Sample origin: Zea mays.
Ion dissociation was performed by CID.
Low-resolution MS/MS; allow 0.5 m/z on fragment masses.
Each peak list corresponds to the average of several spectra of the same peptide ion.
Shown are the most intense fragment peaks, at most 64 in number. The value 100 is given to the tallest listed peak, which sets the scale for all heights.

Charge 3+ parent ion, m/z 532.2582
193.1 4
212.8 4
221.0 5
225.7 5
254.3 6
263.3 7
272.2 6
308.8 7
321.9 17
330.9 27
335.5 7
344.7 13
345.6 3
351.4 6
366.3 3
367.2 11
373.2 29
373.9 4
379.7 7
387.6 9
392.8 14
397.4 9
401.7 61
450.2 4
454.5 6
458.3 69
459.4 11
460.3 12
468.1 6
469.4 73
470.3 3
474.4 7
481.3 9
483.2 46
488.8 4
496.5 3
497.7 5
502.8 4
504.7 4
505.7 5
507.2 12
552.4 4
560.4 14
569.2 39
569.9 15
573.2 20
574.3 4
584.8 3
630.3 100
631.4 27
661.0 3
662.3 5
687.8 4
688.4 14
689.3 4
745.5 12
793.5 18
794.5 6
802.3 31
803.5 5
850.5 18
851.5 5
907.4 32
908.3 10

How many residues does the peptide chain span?
12 residues in total.

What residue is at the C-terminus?
It is arginine (R).

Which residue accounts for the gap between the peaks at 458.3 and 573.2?
That is a gap of 114.9, so it matches aspartate (D) (residue mass 115.0).

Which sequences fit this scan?
[TMT6plex]-HTGYGGYGDWPR
Reliability: firm
Runners-up: nothing close

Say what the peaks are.
y2 = 272.2, b4++ = 344.7, b1 = 367.2, b5++ = 373.2, b6-H2O++ = 392.8, y6++ = 397.4, b6++ = 401.7, y3 = 458.3, y3 isotope = 459.4, b7++ = 483.2, b3-H2O = 507.2, b9-H2O++ = 560.4, b9++ = 569.2, y4 = 573.2, y4 isotope = 574.3, y5 = 630.3, y5 isotope = 631.4, b4 = 688.4, b4 isotope = 689.3, b5 = 745.5, y6 = 793.5, y6 isotope = 794.5, b6 = 802.3, b6 isotope = 803.5, y7 = 850.5, y7 isotope = 851.5, y8 = 907.4, y8 isotope = 908.3

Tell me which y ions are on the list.
y2, y3, y4, y5, y6, y7 and y8.